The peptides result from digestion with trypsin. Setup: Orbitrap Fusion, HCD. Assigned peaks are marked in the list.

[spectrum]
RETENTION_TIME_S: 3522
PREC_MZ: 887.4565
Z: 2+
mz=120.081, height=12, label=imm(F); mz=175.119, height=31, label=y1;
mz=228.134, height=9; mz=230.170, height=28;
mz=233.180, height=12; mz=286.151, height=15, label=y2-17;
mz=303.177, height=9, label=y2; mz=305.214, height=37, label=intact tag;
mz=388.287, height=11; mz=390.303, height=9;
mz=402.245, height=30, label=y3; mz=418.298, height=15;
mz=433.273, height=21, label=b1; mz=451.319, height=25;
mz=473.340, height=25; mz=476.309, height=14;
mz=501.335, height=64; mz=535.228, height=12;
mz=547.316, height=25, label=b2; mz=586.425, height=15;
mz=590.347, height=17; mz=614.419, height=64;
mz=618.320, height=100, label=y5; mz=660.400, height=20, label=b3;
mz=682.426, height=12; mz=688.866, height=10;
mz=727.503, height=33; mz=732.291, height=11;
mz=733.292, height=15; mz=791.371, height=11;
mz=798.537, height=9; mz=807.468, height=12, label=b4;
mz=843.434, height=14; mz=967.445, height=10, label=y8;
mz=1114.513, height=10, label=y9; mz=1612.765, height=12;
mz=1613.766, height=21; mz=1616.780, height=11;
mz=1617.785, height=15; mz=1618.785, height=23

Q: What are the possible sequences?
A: {"[TMTpro]-QNLFSFDSEVQR": "firm"}